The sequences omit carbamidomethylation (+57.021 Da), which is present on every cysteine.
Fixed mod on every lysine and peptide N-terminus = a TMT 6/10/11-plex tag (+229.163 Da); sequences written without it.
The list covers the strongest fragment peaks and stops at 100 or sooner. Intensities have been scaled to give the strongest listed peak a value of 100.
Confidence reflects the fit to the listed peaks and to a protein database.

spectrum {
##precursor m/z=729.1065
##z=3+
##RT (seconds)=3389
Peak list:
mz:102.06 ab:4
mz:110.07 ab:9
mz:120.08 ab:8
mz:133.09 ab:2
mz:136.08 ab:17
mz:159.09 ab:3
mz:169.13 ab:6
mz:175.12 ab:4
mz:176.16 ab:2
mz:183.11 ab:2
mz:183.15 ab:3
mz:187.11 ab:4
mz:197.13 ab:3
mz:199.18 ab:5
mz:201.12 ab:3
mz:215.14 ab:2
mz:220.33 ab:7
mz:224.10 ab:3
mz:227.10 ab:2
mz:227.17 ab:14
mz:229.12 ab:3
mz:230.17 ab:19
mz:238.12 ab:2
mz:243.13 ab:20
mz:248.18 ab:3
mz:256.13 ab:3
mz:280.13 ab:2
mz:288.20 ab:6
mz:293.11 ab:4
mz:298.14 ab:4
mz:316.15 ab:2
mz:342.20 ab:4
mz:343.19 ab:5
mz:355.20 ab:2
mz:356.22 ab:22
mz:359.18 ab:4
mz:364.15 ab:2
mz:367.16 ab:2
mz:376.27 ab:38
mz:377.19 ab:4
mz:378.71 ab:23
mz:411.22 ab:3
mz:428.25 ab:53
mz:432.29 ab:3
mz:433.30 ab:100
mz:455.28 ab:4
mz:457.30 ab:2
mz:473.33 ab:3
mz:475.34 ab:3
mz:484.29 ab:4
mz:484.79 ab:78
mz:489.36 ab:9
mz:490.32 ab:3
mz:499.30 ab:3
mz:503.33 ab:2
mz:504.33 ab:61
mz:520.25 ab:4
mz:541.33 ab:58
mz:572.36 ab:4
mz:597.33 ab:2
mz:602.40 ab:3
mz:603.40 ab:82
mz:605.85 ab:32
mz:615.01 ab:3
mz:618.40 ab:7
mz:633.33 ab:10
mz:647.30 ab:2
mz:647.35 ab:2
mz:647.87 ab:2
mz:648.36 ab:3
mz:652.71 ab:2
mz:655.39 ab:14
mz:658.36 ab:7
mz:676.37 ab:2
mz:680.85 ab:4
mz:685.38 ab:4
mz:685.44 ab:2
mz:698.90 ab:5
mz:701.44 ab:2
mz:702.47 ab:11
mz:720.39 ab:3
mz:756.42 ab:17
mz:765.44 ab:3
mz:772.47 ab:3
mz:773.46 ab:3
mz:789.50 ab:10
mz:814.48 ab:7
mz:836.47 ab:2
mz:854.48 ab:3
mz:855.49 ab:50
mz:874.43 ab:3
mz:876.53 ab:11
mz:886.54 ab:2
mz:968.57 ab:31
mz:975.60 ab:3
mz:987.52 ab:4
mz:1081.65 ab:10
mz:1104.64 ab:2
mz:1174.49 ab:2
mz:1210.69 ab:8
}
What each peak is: 376.27 (y1 +K) | 433.30 (y2 +G) | 504.33 (y3 +A) | 603.40 (y4 +V) | 702.47 (y5 +V) | 789.50 (y6 +S) | 876.53 (y7 +S) | 975.60 (y8 +V) | 1104.64 (y9 +E) | 457.30 (b2 +QV) | 685.38 (b4 +NN) | 756.42 (b5 +A) | 855.49 (b6 +V) | 968.57 (b7 +L) | 1081.65 (b8 +L) | 1210.69 (b9 +E) | 685.44 (y5-NH3) | 772.47 (y6-NH3) | 187.11 (int VS) | 199.18 (int LL-CO) | 201.12 (int EV-CO) | 215.14 (int LE-CO) | 227.17 (int LL) | 229.12 (int EV) | 243.13 (int LE) | 298.14 (int EVS-H2O) | 316.15 (int EVS) | 342.20 (int LEV) | 356.22 (int LLE) | 455.28 (int VLLE) | 102.06 (imm E) | 230.17 (cleaved tag)
Peptide: QVNNAVLLEVSSVVAGK, 99%
Modified residues: only the fixed ones; Molecular formula: C91[13C]8H171N23[15N]2O29; Share of listed intensity explained: 53%; Backbone bonds with an ion: 14 of 16; Observed mass: 2184.298 Da; Residues whose order the peaks leave open: Q1-V2

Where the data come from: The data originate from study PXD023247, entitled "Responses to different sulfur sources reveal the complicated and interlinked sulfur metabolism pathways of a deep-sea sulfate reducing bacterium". Derived from Oceanidesulfovibrio marinus. Sample conditions: run type: fraction series; strain: CS1; material: cells. Digestion protease: trypsin. Spectra from Q Exactive Plus, fragmentation method HCD.